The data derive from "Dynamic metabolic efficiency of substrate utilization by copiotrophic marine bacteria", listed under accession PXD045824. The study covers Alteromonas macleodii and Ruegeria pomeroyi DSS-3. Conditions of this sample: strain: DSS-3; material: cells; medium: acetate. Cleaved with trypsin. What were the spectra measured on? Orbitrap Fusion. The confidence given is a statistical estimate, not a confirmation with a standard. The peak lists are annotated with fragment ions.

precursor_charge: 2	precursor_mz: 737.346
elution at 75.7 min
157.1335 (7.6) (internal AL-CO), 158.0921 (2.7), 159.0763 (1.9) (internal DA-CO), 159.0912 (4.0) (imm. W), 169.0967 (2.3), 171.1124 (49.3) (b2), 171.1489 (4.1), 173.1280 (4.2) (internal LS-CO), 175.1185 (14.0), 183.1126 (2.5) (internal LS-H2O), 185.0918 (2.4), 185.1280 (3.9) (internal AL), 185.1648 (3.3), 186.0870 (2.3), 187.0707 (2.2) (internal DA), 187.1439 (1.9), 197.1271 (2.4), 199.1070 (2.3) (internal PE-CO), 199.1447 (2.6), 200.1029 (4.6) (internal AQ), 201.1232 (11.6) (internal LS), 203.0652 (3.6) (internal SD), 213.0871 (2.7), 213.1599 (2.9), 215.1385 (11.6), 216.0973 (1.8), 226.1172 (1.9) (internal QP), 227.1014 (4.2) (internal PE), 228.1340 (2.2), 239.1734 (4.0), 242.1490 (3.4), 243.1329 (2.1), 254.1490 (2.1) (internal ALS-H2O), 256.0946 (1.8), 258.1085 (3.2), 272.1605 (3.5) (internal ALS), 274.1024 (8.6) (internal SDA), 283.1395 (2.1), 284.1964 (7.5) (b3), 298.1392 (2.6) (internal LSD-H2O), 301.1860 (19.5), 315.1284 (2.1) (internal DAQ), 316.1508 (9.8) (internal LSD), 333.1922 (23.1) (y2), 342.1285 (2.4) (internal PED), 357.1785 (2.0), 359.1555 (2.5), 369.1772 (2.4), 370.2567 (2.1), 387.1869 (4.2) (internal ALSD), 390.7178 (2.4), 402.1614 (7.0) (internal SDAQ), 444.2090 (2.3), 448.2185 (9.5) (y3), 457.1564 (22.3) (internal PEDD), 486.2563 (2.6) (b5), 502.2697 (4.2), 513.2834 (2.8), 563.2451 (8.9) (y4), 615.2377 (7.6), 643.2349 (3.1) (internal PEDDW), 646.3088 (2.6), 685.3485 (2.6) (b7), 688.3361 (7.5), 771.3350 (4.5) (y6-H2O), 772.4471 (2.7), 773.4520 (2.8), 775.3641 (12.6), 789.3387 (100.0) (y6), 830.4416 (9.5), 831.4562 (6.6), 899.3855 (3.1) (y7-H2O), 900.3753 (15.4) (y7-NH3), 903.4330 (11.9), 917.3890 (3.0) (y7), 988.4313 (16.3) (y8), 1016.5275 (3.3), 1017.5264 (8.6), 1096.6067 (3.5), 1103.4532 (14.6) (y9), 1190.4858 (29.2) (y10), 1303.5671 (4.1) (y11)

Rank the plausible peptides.
VALSDAQPEDDWK, probability 99%

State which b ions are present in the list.
b2, b3, b5 and b7.

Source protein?
Na(+)-translocating NADH-quinone reductase subunit F (nqrF, Q5LLL7, Ruegeria pomeroyi), residues 335 to 347.

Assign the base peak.
That peak, m/z 789.3387, is y6: the last 6 residues (PEDDWK), charge 1+.

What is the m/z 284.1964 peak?
Assignment for m/z 284.1964: b3, i.e. the first 3 residues (VAL), charge 1+.